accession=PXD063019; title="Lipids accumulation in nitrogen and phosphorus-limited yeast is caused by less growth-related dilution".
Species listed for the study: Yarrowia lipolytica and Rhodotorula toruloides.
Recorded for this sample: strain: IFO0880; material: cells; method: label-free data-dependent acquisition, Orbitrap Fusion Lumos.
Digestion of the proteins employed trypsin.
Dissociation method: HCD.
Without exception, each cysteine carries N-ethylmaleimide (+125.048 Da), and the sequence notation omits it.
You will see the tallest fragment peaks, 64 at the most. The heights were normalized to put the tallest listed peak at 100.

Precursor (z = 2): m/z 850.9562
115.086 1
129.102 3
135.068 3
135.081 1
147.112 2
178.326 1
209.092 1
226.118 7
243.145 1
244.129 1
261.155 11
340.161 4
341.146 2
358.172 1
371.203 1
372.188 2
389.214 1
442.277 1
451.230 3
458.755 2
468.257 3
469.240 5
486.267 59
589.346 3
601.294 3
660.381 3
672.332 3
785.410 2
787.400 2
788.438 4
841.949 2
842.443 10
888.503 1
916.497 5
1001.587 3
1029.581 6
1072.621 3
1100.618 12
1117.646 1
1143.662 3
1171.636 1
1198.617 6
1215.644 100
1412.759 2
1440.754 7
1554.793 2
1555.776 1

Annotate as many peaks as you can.
m/z 129.102: y1-H2O
m/z 147.112: y1
m/z 226.118: internal PQ
m/z 243.145: y2-H2O
m/z 244.129: y2-NH3
m/z 261.155: y2
m/z 340.161: internal PQN
m/z 341.146: internal DPQ
m/z 371.203: y3-H2O
m/z 372.188: y3-NH3
m/z 389.214: y3
m/z 442.277: b4
m/z 458.755: b8^2+
m/z 468.257: y4-H2O
m/z 469.240: y4-NH3
m/z 486.267: y4
m/z 589.346: b5
m/z 601.294: y5
m/z 660.381: b6
m/z 672.332: y6
m/z 785.410: y7
m/z 788.438: b7
m/z 841.949: precursor-H2O^2+
m/z 842.443: precursor-NH3^2+
m/z 888.503: a8
m/z 916.497: b8
m/z 1001.587: a9
m/z 1029.581: b9
m/z 1072.621: a10
m/z 1100.618: b10
m/z 1198.617: b11-NH3
m/z 1215.644: b11
m/z 1412.759: a13
m/z 1440.754: b13
m/z 1554.793: b14

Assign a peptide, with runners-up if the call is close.
1. RLTAFAQQLADPQNK	high

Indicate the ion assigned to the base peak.
m/z 1215.644 is assigned as b11, that is, the first 11 residues (RLTAFAQQLAD), charge 1+.

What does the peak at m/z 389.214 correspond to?
m/z 389.214 = y3; the last 3 residues (QNK), charge 1+.

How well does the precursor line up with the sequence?
Error in ppm: -1.6 (calculated m/z 850.9576).